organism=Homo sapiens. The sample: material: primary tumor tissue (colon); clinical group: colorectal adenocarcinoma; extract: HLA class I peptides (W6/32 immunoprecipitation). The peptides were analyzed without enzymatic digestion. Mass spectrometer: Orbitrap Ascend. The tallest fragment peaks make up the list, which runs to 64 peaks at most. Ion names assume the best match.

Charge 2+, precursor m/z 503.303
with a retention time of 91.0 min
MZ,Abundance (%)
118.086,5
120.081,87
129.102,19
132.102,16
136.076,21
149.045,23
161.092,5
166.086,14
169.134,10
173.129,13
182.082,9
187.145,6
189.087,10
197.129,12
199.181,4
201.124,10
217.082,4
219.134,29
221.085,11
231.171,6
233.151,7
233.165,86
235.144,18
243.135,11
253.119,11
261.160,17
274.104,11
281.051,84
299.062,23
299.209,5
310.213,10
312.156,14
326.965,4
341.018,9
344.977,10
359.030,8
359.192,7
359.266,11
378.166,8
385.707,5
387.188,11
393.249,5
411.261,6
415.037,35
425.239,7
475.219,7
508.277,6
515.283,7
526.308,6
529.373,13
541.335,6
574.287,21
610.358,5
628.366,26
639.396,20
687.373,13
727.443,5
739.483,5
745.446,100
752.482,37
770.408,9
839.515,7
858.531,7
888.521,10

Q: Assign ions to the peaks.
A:
- 118.086: y1 +V
- 231.171: y2 +L
- 359.266: y3 +K
- 529.373: y5 +GL
- 745.446: y7 +SE
- 858.531: y8 +L
- 261.160: b2 +FL
- 888.521: b8
- 727.443: y7-H2O
- 233.165: a2
- 274.104: int SEG
- 299.209: int GLK
- 387.188: int LSEG
- 120.081: immonium F

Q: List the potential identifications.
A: FLSEGLKLV
Chance of being right: 0.99